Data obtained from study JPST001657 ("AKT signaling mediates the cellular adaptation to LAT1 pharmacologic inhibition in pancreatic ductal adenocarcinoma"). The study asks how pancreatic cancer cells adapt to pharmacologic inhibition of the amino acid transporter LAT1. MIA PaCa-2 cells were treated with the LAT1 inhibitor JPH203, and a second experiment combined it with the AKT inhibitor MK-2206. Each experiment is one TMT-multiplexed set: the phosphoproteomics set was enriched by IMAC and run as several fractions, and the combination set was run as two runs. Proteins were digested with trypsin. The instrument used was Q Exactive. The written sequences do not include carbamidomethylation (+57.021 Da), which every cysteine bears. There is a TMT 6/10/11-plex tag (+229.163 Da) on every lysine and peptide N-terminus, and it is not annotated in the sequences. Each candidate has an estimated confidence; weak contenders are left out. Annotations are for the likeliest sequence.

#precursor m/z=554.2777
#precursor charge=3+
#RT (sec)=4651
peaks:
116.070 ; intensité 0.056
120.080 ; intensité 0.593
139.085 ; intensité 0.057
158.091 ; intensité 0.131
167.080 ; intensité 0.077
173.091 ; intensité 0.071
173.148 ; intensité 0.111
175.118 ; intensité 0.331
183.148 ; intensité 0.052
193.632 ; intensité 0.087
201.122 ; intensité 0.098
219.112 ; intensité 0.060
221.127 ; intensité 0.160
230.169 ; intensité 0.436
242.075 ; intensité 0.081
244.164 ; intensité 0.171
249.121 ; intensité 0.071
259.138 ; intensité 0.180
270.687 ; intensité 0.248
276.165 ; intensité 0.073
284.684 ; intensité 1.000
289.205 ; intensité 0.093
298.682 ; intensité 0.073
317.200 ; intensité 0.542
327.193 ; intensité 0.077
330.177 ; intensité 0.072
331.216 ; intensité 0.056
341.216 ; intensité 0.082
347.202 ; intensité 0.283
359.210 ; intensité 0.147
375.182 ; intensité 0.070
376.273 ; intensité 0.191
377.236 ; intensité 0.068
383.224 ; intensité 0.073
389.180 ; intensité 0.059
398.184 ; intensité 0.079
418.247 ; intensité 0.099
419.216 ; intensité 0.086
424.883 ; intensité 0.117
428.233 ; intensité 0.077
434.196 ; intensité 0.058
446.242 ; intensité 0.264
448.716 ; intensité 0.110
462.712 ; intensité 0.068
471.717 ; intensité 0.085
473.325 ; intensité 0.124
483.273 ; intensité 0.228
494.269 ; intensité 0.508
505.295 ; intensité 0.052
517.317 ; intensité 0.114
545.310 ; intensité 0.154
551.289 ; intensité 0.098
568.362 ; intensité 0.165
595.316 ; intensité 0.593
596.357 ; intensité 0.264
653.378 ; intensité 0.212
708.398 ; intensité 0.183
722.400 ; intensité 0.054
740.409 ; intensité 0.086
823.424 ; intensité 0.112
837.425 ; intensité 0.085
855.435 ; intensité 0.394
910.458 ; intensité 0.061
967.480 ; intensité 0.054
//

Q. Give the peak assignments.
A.
* 120.080 = immonium F
* 158.091 = y1-NH3
* 173.091 = internal AT
* 175.118 = y1
* 219.112 = internal FA
* 221.127 = internal TF-CO
* 230.169 = whole tag
* 249.121 = internal TF
* 259.138 = y2-NH3
* 276.165 = y2
* 289.205 = a1
* 317.200 = b1
* 330.177 = y3-NH3
* 347.202 = y3
* 483.273 = b3-H3PO4
* 494.269 = y4
* 595.316 = y5
* 596.357 = b4-H3PO4
* 653.378 = b5-H3PO4
* 708.398 = y6
* 740.409 = b6-H3PO4
* 823.424 = y7
* 855.435 = b7-H3PO4
* 910.458 = y8
* 967.480 = y9

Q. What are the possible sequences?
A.
* SPS[+79.9663]LGSDLTFATR	0.95

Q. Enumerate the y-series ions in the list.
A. y1, y2, y3, y4, y5, y6, y7, y8 and y9.